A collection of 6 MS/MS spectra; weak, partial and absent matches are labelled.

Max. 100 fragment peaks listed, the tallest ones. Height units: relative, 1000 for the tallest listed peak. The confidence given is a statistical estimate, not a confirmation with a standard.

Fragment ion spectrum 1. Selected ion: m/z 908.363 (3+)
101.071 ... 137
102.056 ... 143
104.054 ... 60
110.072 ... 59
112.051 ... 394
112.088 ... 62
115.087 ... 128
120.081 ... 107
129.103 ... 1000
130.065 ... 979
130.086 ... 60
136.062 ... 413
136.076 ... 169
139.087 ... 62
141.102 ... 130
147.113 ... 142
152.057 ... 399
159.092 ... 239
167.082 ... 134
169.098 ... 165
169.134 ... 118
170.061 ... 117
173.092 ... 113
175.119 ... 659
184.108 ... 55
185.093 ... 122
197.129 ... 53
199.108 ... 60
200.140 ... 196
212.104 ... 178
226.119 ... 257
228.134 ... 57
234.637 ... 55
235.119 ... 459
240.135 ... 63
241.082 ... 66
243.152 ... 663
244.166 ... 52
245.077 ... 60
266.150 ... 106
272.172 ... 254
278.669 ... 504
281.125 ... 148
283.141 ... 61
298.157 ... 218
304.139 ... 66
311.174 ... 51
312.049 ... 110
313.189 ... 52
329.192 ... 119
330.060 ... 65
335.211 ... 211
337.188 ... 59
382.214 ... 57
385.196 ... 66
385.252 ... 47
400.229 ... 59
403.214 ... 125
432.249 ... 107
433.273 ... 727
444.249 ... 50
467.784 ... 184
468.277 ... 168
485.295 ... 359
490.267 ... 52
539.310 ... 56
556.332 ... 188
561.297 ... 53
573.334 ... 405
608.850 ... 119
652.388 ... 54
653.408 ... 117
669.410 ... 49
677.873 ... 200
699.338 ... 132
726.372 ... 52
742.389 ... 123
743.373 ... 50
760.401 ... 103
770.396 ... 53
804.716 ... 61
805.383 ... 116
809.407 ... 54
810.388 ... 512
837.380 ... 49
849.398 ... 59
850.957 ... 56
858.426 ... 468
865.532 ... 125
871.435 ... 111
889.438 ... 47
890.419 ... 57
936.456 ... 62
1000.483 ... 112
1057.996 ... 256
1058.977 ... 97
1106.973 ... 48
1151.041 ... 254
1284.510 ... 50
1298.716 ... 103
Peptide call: KWDEEEEES(ph)S(ph)APNS(ph)PVLAPGRR
Confidence: favoured
Annotation:
102.056: immonium E
112.088: immonium R-NH3
159.092: immonium W
175.119: y1
226.119: int(APG)
234.637: y4-NH3++
243.152: y4++
278.669: y5++
283.141: int(APN)
298.157: b2-NH3
335.211: y6++
433.273: y8++
467.784: y9-H3PO4++
485.295: y4
539.310: y5-NH3
556.332: y5
573.334: y11-H3PO4++
608.850: y12-H3PO4++
652.388: y6-NH3
669.410: y6
865.532: y8

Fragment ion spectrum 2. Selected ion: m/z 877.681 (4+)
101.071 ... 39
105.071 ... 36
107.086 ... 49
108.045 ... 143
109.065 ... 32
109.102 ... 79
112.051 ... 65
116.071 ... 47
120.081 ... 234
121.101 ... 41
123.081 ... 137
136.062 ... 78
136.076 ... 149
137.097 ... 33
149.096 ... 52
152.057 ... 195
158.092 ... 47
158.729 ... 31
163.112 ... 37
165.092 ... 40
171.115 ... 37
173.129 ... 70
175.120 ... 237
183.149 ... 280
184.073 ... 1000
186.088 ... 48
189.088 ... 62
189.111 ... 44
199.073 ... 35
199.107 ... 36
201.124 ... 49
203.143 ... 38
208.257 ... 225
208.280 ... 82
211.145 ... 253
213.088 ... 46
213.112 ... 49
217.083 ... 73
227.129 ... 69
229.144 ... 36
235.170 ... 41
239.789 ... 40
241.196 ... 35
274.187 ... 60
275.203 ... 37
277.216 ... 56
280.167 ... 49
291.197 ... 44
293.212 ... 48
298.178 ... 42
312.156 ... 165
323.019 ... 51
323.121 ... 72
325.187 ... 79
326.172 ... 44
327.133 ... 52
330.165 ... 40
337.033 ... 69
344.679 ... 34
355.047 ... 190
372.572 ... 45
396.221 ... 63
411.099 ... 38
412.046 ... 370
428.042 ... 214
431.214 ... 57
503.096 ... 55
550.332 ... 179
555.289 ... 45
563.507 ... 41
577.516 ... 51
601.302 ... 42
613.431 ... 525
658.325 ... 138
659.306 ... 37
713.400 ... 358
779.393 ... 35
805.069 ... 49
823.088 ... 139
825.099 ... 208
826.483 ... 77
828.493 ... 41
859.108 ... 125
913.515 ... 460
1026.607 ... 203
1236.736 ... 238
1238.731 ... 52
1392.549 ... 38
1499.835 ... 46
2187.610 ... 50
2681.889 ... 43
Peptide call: DTLTAAS(ph)SEGLSLGDDPLNAFDPLISIYYLVR with an M+1 precursor
Confidence: uncertain
Alternatives: DTLTAASS(ph)EGLSLGDDPLNAFDPLISIYYLVR with an M+1 precursor - outside chance; DTLTAASSEGLS(ph)LGDDPLNAFDPLISIYYLVR with an M+1 precursor - outside chance
Same sequence; the site is what is uncertain.
Annotation (top candidate):
120.081: immonium F
136.076: immonium Y
158.092: y1-NH3
175.120: y1
189.088: a2
199.073: b2-H2O
217.083: b2
274.187: y2
312.156: b3-H2O
325.187: int(PLN)
326.172: int(DPL)
330.165: b3
431.214: b4
550.332: y4
658.325: int(PLNAFD)
713.400: y5
826.483: y6
913.515: y7
1026.607: y8
1236.736: y10

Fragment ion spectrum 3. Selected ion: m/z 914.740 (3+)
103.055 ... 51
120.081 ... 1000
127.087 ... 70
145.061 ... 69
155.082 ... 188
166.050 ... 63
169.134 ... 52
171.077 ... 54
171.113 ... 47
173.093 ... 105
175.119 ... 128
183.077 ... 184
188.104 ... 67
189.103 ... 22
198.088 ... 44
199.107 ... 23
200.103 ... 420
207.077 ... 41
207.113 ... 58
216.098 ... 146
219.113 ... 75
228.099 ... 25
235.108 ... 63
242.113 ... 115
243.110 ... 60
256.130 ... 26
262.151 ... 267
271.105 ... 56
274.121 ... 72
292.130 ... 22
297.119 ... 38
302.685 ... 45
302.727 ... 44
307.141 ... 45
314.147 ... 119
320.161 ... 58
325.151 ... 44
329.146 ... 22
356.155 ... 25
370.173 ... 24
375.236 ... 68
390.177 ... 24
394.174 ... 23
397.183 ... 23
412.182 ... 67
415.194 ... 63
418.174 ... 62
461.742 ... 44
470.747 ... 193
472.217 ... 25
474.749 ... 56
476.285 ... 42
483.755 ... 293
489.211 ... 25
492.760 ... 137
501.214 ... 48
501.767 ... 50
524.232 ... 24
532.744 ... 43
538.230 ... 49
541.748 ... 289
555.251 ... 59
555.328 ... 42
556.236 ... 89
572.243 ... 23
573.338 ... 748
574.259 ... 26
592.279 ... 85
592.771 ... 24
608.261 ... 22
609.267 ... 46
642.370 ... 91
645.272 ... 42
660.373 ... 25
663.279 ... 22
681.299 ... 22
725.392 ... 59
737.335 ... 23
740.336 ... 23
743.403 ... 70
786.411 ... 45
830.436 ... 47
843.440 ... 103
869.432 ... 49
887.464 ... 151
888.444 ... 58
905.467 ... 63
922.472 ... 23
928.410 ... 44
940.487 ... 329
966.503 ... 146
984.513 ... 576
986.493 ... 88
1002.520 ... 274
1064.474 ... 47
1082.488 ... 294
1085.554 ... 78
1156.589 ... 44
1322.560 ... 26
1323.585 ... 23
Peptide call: AQNTGTSTGSFGSGSFATPGSTS(ph)PTLSR with an M+1 precursor
Confidence: probable
Mods: phosphorylation on S23
Monoisotopic mass: 2740.1977 Da
Order not fixed by the main ion series: A1-Q2, T6-A17, P19-G20, S21-T22
Annotation:
120.081: immonium F
127.087: int(PG-CO)
145.061: int(GS)
155.082: int(PG)
171.113: int(TP-CO)
173.093: int(AT)
175.119: y1
183.077: b2-NH3
188.104: int(NT-CO)
198.088: int(NT-H2O)
199.107: int(TP)
200.103: b2
207.113: int(SF-CO)
216.098: int(NT)
219.113: int(FA)
235.108: int(SF)
242.113: int(PGS)
243.110: int(QN)
256.130: int(TPG)
262.151: y2
274.121: int(GSF-H2O)
292.130: int(GSF)
297.119: b3-NH3
314.147: b3
320.161: int(FAT)
375.236: y3
397.183: b4-H2O
415.194: b4
472.217: b5
476.285: y4
492.760: y10-H3PO4++
532.744: y10-H2O++
541.748: y10++
555.251: b6-H2O
555.328: y5-H2O
556.236: b6-NH3
573.338: y5
592.279: y11++
740.336: y6
743.403: y7-H3PO4
830.436: y8-H3PO4
887.464: y9-H3PO4
928.410: y8
984.513: y10-H3PO4
1064.474: y10-H2O
1082.488: y10
1085.554: y11-H3PO4
1156.589: y12-H3PO4
1322.560: b15-H2O

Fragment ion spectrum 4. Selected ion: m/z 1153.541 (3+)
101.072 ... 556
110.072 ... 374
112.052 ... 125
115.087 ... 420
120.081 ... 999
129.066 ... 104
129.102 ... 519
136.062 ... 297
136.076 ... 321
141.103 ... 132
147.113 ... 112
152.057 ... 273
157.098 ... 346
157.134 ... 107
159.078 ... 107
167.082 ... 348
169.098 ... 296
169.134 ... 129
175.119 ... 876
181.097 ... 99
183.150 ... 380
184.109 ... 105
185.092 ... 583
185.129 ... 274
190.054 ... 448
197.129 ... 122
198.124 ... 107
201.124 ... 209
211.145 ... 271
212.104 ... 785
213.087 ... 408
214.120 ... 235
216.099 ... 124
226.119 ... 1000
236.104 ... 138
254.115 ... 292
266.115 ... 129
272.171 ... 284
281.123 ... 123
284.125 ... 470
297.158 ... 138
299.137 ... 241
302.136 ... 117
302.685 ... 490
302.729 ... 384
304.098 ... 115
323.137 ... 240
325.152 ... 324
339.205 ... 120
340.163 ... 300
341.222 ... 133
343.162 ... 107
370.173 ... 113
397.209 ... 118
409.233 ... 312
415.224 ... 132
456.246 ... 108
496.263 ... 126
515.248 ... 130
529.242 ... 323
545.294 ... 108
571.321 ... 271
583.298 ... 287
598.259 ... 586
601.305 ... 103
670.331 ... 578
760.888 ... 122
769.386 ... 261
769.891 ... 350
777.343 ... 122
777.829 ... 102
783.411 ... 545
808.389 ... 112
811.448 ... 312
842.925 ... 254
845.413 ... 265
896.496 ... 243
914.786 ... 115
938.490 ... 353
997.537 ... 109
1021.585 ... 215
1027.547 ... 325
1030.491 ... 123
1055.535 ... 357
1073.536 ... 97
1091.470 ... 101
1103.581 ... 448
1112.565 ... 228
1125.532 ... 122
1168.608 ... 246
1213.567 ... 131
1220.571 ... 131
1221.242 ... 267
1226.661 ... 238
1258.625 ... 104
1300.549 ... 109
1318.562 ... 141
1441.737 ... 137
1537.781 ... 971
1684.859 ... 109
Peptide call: ERQDS(ph)PIGGSPNPSSALFPSNAGNTILSSSPHR with an M+1 precursor
Confidence: favoured
Alternatives: ERQDSPIGGS(ph)PNPSSALFPSNAGNTILSSSPHR with an M+1 precursor - outside chance
Same sequence; the site is what is uncertain.
Annotation (top candidate):
101.072: immonium Q
110.072: immonium H
120.081: immonium F
175.119: y1
281.123: int(SPN-H2O)
299.137: int(SPN)
343.162: int(PSSA)
370.173: int(PSNA)
409.233: y3
456.246: int(PSSAL)
496.263: y4
529.242: b4
583.298: y5
598.259: b5-H3PO4
670.331: y6
760.888: y15-NH3++
769.386: y15++
769.891: y15++ isotope
783.411: y7
808.389: b7-H3PO4
842.925: y16++
896.496: y8
997.537: y9
1168.608: y11
1220.571: b12-H3PO4
1300.549: b12-H2O
1318.562: b12
1537.781: y15
1684.859: y16

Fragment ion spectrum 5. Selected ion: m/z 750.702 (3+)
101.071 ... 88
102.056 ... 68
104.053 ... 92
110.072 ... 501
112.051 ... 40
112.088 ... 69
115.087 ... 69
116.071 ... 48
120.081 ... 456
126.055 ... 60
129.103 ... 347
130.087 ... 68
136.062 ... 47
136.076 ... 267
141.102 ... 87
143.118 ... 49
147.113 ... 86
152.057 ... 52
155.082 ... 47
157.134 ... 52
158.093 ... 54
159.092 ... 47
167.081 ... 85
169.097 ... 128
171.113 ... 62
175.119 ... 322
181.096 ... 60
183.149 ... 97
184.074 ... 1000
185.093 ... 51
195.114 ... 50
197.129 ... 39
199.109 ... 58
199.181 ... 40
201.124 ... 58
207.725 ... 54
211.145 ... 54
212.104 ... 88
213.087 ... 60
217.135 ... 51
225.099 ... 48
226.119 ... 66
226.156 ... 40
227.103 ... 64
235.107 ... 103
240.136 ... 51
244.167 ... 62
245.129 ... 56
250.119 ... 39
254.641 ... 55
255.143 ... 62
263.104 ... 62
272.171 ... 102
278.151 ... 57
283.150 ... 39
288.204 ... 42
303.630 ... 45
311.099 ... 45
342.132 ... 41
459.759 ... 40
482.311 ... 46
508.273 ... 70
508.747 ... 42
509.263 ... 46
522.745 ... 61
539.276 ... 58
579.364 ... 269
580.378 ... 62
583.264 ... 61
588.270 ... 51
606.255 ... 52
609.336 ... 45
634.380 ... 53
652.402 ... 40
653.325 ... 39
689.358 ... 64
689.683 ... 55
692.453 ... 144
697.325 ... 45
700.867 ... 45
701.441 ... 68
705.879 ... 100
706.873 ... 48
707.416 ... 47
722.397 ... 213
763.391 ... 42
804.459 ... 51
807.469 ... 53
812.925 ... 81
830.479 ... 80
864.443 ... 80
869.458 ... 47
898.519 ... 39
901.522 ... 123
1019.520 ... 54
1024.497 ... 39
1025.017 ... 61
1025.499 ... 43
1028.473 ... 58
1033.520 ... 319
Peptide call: LSGS(ph)SLVDRSEHAETQAILR with an M+1 precursor
Confidence: uncertain
Alternatives: LSGSS(ph)LVDRSEHAETQAILR with an M+1 precursor - outside chance; LS(ph)GSSLVDRSEHAETQAILR with an M+1 precursor - outside chance
Same sequence; the site is what is uncertain.
Annotation (top candidate):
101.071: immonium Q
102.056: immonium E
110.072: immonium H
112.088: immonium R-NH3
158.093: y1-NH3
175.119: y1
201.124: b2
240.136: b3-H2O
288.204: y2
701.441: y6
705.879: y12++
763.391: y13++
812.925: y14++
830.479: y7
869.458: y15++
901.522: y8
1019.520: y19-H3PO4++

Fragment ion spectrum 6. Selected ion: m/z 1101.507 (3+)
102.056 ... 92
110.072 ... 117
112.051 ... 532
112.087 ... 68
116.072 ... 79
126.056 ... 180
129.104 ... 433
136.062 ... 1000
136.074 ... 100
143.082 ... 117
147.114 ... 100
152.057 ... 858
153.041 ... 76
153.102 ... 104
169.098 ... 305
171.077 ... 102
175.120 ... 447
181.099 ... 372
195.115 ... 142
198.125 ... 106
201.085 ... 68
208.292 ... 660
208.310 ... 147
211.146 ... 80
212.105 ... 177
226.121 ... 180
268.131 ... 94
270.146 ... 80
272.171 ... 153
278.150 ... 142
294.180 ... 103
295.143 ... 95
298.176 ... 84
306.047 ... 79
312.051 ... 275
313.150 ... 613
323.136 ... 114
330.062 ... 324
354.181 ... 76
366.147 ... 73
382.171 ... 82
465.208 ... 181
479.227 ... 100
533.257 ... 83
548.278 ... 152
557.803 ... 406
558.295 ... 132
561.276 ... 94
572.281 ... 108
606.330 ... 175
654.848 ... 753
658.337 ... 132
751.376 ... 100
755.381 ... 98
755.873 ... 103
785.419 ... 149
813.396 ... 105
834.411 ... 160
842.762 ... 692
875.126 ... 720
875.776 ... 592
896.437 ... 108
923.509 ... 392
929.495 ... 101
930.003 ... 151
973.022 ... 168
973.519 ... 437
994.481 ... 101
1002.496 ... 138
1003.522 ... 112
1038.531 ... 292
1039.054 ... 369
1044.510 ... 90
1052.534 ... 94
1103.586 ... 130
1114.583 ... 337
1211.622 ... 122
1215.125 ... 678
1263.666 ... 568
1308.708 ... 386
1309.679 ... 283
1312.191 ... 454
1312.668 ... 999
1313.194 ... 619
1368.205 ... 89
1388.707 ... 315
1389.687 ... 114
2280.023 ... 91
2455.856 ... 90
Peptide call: AAS(ph)TST(ph)PPPQQMSARPPQPPPPTTAVSASQR with an M+1 precursor
Confidence: uncertain
Alternatives: AAS(ph)TS(ph)TPPPQQMSARPPQPPPPTTAVSASQR with an M+1 precursor - outside chance; AAST(ph)ST(ph)PPPQQMSARPPQPPPPTTAVSASQR with an M+1 precursor - outside chance; AASTS(ph)T(ph)PPPQQMSARPPQPPPPTTAVSASQR with an M+1 precursor - outside chance
Same sequence; the site is what is uncertain.
Annotation (top candidate):
112.087: immonium R-NH3
143.082: b2
175.120: y1
212.105: b3-H3PO4
313.150: b4-H3PO4
354.181: int(PQQ)
548.278: y5
557.803: y11++
606.330: y12++
654.848: y13++
929.495: y18++
930.003: y18++ isotope
973.022: y19++
973.519: y19++ isotope
1038.531: y20++
1114.583: y11
1211.622: y12
1215.125: y23++
1263.666: y24++
1308.708: y13
1312.191: y25++

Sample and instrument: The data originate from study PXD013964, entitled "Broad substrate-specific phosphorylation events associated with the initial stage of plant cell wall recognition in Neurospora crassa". Sample species: Neurospora crassa. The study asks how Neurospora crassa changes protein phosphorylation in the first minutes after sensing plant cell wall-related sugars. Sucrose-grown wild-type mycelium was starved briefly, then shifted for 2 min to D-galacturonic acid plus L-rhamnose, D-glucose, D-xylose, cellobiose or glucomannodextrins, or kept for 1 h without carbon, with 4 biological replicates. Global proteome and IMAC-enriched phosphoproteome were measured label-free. For digestion, trypsin was used. The instrument used was Q Exactive.